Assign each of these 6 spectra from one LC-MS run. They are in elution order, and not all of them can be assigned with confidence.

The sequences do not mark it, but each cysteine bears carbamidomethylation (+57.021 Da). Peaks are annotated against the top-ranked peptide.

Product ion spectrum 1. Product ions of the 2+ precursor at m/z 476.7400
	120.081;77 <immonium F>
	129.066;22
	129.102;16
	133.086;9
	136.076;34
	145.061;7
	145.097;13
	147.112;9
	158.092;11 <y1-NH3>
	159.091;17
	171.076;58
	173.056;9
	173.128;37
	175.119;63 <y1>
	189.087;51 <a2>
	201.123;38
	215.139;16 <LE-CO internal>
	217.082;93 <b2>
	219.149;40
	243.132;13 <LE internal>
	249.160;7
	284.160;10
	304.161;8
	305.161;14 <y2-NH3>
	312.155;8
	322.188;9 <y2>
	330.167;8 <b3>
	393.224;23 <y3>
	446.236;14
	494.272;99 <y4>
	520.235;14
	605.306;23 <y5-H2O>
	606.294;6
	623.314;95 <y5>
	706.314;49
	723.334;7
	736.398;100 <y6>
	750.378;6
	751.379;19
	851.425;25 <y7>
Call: TDLETAFR, 0.99

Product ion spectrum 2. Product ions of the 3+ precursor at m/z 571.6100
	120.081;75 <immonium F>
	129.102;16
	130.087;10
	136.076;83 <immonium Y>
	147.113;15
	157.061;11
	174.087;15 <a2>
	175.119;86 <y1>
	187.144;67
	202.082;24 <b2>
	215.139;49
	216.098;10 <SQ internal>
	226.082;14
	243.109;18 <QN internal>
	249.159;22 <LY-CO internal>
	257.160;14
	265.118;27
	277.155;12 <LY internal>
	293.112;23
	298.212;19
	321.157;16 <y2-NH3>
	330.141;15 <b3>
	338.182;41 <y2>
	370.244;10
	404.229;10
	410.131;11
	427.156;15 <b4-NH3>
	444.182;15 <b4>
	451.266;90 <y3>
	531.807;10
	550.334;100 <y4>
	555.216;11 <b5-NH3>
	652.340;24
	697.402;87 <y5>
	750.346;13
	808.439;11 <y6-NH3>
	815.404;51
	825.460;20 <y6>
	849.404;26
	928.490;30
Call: NSQNQSNNQFVLYR at M+1, 0.90

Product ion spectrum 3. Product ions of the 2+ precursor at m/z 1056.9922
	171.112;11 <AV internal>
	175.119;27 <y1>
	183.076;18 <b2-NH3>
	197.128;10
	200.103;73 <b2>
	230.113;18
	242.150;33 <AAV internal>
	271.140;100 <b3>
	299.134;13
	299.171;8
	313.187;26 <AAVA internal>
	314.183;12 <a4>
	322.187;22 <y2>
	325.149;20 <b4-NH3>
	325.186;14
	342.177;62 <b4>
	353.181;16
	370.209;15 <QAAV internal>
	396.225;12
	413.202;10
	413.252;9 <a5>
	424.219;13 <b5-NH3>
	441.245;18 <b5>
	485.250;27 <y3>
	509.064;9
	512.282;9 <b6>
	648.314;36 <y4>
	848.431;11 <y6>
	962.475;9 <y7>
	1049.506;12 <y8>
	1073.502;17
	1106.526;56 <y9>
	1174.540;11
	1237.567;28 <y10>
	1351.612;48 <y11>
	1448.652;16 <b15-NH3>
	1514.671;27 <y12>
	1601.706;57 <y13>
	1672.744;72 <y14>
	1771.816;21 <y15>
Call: AQAAVASYNMGSNSIYYFR, 0.99

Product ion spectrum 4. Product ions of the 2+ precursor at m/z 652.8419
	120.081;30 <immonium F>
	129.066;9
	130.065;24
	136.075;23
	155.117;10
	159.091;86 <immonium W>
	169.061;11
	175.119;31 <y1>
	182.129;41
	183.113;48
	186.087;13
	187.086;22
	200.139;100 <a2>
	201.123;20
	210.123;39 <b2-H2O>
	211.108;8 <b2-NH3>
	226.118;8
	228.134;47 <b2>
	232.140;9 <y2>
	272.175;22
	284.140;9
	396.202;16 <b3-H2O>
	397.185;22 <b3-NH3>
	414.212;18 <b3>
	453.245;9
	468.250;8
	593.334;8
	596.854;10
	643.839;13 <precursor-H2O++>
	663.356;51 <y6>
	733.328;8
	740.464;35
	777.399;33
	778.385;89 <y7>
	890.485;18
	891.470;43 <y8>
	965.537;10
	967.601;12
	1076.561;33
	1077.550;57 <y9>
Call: QVWIN(deam)GFNLGR, 0.99

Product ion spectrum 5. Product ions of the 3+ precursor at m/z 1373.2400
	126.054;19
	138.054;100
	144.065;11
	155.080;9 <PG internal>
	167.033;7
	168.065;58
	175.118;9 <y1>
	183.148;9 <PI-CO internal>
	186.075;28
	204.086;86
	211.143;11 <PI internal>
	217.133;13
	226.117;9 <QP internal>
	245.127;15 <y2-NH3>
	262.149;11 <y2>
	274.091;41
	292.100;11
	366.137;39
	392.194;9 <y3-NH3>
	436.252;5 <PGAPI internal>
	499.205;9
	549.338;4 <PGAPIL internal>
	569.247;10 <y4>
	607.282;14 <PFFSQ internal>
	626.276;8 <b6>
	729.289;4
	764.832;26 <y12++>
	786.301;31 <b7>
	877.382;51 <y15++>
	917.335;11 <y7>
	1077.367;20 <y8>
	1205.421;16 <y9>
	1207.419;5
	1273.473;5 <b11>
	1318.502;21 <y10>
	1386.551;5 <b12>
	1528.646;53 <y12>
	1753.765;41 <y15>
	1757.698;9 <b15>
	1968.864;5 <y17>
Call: APDVQDCPECTLQENPFFSQPGAPILQCMGCCFSR at M+1, 0.50 or APDVQDCPECTLQENPFFSQ(deam)PGAPILQCMGCCFSR, 0.15 or APDVQDCPECTLQEN(deam)PFFSQPGAPILQCMGCCFSR, 0.15 or APDVQDCPECTLQ(deam)ENPFFSQPGAPILQCMGCCFSR, 0.05

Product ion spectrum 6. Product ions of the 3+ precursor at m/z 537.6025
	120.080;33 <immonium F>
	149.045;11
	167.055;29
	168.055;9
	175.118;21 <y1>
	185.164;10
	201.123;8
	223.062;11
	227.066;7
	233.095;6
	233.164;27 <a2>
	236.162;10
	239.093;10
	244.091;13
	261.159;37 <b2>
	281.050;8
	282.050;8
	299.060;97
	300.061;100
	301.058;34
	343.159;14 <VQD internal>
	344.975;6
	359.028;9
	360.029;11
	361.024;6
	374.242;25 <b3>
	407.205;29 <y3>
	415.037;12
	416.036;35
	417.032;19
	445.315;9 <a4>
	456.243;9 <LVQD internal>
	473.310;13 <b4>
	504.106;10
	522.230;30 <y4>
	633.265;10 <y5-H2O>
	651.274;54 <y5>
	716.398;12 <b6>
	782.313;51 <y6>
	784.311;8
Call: FLLVQDIMEDTMR, 0.99

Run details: The sample was prepared from Homo sapiens. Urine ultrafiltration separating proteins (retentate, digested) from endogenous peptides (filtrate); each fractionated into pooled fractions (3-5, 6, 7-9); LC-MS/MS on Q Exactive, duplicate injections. Fragmentation was done with HCD.